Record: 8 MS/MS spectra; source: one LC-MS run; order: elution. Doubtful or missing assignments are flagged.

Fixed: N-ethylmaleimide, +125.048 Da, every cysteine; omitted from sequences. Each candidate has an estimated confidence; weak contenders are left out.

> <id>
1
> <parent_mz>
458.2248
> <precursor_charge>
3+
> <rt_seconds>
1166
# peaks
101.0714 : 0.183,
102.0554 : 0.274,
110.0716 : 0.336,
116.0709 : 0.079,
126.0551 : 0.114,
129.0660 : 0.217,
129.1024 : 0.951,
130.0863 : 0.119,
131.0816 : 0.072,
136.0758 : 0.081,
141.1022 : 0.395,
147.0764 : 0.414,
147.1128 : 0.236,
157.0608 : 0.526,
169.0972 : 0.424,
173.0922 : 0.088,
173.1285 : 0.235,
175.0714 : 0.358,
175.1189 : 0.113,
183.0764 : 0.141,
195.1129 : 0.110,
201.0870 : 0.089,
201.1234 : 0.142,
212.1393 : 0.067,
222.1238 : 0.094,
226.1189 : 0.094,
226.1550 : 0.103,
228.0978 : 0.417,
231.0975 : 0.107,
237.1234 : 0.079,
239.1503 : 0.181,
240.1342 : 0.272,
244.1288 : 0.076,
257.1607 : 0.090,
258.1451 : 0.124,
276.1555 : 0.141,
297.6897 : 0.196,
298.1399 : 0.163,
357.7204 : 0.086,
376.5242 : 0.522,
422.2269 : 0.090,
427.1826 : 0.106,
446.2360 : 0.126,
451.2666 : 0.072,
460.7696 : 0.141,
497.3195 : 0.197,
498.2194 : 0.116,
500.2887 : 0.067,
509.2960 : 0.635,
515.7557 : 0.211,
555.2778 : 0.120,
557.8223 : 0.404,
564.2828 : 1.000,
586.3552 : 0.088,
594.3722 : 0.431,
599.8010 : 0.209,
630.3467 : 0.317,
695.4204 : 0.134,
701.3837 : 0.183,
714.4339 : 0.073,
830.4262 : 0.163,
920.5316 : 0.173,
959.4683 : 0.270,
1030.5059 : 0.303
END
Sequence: SSAPAEEAPKEEK [0.99]
Mods: none; Chemical formula: C57H93N15O24; Calculated mass: 1371.6518 Da
Fragment matches: 564.2828 y(10)²⁺ | 129.1024 y(1)-H2O | 157.0608 b(2)-H2O | 376.5242 y(10)³⁺ | 228.0978 b(3)-H2O | 147.0764 a(2) | 175.0714 b(2) | 630.3467 y(5) | 1030.5059 y(9) | 102.0554 E immonium | 240.1342 int(APA) | 959.4683 y(8) | 147.1128 y(1) | 515.7557 y(9)²⁺ | 599.8010 y(11)²⁺ | 701.3837 y(6) | 298.1399 int(PAE) | 830.4262 y(7) | 276.1555 y(2) | 258.1451 y(2)-H2O | 555.2778 y(10)-H2O²⁺ | 130.0863 y(1)-NH3 | 498.2194 int(PAEEA) | 427.1826 int(PAEE)

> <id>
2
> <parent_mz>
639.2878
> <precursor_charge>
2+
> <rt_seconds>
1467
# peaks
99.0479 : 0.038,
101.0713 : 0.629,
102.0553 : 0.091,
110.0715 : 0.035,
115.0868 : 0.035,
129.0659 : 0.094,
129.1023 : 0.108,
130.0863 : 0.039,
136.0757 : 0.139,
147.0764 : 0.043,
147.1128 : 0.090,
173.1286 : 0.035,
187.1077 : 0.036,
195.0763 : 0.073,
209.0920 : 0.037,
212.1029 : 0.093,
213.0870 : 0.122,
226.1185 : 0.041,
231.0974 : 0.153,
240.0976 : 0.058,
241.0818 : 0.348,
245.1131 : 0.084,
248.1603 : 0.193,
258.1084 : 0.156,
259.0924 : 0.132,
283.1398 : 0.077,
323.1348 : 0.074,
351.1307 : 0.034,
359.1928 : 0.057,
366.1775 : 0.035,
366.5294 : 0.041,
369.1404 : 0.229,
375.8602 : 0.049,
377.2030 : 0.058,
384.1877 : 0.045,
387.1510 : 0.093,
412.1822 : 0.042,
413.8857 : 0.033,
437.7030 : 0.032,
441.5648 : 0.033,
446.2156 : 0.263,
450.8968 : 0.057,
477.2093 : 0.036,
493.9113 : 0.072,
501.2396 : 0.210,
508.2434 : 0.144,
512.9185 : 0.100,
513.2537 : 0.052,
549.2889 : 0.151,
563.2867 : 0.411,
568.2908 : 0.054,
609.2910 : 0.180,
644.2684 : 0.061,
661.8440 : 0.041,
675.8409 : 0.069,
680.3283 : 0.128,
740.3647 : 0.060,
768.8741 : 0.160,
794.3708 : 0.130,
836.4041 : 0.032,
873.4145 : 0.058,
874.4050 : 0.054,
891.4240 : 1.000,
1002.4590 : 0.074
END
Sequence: EEQPNATMETK [0.99]
Mods: none; Chemical formula: C51H84N14O22S; Calculated mass: 1276.5605 Da
Fragment matches: 891.4240 y(8) | 101.0713 Q immonium | 241.0818 b(2)-H2O | 446.2156 y(8)²⁺ | 369.1404 b(3)-H2O | 501.2396 y(9)-H2O²⁺ | 248.1603 y(2) | 609.2910 y(5) | 258.1084 int(EQ) | 231.0974 a(2) | 508.2434 y(4) | 259.0924 b(2) | 794.3708 y(7) | 680.3283 y(6) | 129.1023 y(1)-H2O | 387.1510 b(3) | 212.1029 int(PN) | 102.0553 a(1) | 147.1128 y(1) | 283.1398 int(PNA) | 1002.4590 y(9)-NH3 | 644.2684 int(PNATME) | 240.0976 int(EQ-H2O) | 873.4145 y(8)-H2O | 377.2030 y(3) | 359.1928 y(3)-H2O | 874.4050 y(8)-NH3 | 384.1877 int(PNAT) | 226.1185 int(QP) | 130.0863 y(1)-NH3 | 437.7030 y(8)-NH3²⁺

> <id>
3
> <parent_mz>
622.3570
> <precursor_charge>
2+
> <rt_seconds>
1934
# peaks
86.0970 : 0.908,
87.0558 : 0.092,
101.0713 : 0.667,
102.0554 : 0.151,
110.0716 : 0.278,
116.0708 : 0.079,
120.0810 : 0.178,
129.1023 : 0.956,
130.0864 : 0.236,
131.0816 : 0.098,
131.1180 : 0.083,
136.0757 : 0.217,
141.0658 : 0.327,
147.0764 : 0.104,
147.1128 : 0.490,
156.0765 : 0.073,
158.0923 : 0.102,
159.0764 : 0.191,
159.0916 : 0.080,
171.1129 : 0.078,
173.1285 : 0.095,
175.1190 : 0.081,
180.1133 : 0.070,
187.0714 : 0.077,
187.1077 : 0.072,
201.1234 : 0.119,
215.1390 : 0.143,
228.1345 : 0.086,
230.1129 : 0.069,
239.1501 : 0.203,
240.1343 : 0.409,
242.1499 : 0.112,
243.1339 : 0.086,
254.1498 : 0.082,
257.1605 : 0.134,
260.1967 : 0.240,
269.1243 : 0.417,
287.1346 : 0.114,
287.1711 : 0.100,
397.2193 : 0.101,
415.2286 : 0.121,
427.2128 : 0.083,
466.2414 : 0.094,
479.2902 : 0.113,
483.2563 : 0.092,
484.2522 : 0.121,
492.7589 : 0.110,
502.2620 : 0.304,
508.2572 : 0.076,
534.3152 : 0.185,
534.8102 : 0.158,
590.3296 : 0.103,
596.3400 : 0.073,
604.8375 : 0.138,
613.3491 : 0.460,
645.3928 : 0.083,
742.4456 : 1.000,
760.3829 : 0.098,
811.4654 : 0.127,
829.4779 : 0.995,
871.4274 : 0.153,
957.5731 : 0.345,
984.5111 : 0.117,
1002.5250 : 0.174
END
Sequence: GTQKSPGTNLLK [0.98]
Mods: none; Chemical formula: C53H94N16O18; Calculated mass: 1242.6932 Da
Fragment matches: 742.4456 y(7) | 829.4779 y(8) | 129.1023 y(1)-H2O | 86.0970 L/I immonium | 101.0713 Q immonium | 147.1128 y(1) | 613.3491 prec-H2O²⁺ | 269.1243 b(3)-H2O | 957.5731 y(9) | 141.0658 b(2)-H2O | 502.2620 b(5) | 260.1967 y(2) | 130.0864 y(1)-NH3 | 159.0764 b(2) | 534.3152 y(10)-H2O²⁺ | 534.8102 y(10)-NH3²⁺ | 871.4274 b(9) | 257.1605 int(QK) | 811.4654 y(8)-H2O | 415.2286 b(4) | 484.2522 b(5)-H2O | 984.5111 b(10) | 287.1346 b(3) | 479.2902 y(9)²⁺ | 492.7589 b(10)²⁺ | 397.2193 b(4)-H2O | 131.0816 a(2) | 483.2563 int(PGTNL) | 87.0558 N immonium | 228.1345 int(NL) | 645.3928 y(6) | 427.2128 b(9)-H2O²⁺ | 596.3400 int(PGTNLL) | 230.1129 int(TQ)

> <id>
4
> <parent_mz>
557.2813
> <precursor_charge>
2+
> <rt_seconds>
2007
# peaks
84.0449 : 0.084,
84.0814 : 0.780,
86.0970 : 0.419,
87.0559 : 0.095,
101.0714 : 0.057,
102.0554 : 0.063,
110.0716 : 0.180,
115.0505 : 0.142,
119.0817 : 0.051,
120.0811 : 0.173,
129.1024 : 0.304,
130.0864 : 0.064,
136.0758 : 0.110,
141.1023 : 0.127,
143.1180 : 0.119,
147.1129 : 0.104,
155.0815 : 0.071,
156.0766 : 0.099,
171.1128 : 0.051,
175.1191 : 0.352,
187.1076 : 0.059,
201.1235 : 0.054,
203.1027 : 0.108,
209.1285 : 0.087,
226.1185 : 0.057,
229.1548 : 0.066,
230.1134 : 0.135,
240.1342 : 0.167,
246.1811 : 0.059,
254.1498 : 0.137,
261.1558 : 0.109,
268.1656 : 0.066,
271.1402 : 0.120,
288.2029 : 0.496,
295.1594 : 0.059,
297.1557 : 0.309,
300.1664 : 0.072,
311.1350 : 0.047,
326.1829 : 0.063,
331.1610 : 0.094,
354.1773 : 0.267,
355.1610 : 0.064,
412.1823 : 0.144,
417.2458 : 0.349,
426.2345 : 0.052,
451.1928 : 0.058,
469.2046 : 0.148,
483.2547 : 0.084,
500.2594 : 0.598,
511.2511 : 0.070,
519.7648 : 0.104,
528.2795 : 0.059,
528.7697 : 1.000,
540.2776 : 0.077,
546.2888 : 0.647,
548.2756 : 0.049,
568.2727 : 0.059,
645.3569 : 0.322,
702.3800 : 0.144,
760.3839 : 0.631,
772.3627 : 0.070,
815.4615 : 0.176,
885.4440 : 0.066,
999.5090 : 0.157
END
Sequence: (pyro)-QK(gg)DVEEIR [0.95]
Mods: cyclisation to pyroglutamate on the N-terminus and a diglycine remnant of ubiquitin on K2; Chemical formula: C46H76N14O18; Calculated mass: 1112.5462 Da
Fragment matches: 546.2888 y(4) | 760.3839 y(6) | 288.2029 y(2) | 86.0970 L/I immonium | 175.1191 y(1) | 417.2458 y(3) | 645.3569 y(5) | 354.1773 b(2) | 469.2046 b(3) | 84.0449 a(1) | 540.2776 a(4) | 326.1829 a(2) | 102.0554 E immonium | 568.2727 b(4) | 528.2795 y(4)-H2O | 451.1928 b(3)-H2O | 101.0714 Q immonium | 548.2756 prec-H2O²⁺

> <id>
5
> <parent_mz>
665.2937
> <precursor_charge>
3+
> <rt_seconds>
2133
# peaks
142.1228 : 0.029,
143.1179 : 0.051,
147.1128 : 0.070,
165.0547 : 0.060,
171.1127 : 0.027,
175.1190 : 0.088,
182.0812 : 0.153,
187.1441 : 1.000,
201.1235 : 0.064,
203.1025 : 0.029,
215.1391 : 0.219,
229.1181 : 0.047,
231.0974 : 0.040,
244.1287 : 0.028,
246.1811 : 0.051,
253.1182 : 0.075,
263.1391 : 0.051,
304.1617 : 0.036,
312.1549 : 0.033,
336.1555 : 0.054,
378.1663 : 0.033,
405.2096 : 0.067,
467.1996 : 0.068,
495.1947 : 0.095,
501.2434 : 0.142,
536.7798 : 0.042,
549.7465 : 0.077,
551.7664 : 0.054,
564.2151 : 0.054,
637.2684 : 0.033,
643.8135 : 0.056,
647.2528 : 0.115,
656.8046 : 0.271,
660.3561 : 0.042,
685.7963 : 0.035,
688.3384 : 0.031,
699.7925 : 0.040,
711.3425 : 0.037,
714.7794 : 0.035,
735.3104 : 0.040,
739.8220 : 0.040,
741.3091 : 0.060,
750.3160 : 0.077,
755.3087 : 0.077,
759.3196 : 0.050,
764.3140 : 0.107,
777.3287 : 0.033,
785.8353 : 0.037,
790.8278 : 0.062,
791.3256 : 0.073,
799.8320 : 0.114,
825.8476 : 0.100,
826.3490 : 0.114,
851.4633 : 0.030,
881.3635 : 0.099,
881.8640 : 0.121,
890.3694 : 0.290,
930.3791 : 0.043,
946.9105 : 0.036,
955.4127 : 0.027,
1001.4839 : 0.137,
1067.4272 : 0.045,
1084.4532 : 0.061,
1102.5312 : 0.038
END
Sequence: unknown

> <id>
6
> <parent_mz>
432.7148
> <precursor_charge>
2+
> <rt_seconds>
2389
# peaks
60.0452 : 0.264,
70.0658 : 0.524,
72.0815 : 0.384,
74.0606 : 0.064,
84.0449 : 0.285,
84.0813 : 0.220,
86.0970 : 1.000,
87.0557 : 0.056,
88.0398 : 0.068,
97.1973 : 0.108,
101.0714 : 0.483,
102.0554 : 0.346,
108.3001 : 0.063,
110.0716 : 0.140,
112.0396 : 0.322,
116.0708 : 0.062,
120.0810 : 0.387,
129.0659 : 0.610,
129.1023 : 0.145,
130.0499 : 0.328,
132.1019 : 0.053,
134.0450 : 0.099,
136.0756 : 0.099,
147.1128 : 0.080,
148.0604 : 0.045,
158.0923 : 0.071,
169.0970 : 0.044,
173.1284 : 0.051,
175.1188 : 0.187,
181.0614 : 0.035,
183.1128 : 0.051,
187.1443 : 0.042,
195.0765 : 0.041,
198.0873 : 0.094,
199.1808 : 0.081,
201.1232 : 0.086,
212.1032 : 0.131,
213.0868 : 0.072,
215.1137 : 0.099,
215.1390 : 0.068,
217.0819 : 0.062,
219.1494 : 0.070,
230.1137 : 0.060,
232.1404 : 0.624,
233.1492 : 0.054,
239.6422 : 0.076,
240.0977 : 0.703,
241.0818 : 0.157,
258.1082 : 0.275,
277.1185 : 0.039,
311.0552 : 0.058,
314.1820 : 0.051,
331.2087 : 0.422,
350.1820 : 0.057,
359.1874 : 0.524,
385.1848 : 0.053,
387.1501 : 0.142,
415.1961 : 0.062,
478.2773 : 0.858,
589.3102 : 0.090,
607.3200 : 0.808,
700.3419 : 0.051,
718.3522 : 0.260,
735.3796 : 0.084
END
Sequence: (ac)-SQEFVGR [0.95]
Mods: acetylation on the N-terminus; Chemical formula: C37H57N11O13; Calculated mass: 863.4137 Da
Fragment matches: 478.2773 y(4) | 607.3200 y(5) | 240.0977 b(2)-H2O | 232.1404 y(2) | 359.1874 y(6)-H2O²⁺ | 101.0714 Q immonium | 331.2087 y(3) | 120.0810 F immonium | 72.0815 V immonium | 102.0554 a(1) | 130.0499 b(1) | 84.0449 E-H2O immonium | 258.1082 b(2) | 60.0452 S immonium | 718.3522 y(6)-NH3 | 175.1188 y(1) | 241.0818 b(2)-NH3 | 387.1501 b(3) | 215.1137 y(2)-NH3 | 589.3102 y(5)-H2O | 735.3796 y(6) | 239.6422 y(4)²⁺ | 158.0923 y(1)-NH3 | 230.1137 a(2) | 314.1820 y(3)-NH3 | 277.1185 int(EF)

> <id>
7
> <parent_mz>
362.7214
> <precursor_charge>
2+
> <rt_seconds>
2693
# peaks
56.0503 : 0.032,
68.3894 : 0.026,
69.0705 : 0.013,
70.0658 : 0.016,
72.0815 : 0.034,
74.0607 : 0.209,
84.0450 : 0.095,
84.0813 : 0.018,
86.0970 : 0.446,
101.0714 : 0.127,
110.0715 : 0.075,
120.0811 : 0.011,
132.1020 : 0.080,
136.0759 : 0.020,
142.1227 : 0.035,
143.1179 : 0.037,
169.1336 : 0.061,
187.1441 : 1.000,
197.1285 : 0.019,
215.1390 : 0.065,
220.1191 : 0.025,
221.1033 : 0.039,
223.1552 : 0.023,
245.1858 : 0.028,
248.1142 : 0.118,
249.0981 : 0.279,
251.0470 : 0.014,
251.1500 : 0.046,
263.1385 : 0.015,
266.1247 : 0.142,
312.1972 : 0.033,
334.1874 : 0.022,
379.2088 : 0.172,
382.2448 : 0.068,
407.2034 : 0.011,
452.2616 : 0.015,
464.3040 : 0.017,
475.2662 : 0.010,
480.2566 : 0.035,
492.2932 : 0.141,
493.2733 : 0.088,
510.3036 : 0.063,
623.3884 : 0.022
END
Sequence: unassigned

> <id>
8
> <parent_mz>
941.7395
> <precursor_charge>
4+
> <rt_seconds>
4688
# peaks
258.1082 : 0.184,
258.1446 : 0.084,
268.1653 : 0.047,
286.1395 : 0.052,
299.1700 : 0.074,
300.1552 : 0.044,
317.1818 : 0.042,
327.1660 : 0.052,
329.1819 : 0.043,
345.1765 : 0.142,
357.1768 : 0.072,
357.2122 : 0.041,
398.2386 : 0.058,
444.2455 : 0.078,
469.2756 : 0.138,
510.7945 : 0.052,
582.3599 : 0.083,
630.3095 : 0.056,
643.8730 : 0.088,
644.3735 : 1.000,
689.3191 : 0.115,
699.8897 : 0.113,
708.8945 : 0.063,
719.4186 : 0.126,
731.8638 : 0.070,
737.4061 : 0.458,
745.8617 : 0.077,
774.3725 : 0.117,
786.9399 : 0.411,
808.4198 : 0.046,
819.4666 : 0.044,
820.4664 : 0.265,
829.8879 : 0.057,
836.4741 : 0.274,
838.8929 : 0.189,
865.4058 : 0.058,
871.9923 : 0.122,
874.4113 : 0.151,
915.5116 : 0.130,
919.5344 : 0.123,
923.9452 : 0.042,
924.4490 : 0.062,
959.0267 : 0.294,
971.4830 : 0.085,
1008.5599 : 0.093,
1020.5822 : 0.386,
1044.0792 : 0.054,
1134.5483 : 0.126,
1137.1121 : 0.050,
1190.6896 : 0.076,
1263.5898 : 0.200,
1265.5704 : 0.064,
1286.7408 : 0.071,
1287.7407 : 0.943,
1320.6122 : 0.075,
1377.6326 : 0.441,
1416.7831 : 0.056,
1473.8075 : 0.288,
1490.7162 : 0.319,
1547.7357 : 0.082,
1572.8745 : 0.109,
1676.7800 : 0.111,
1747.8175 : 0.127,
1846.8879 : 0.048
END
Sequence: unassigned

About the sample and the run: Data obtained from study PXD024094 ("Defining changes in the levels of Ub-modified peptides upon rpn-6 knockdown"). The specimen is from Caenorhabditis elegans. Sample conditions: material: whole worms; genotype: wild type; time: day 5 of adulthood; extract: diGly (K-ε-GG) peptide enrichment; treatment: vector RNAi (control). Digested with trypsin. Instrument and fragmentation method: Q Exactive HF, HCD.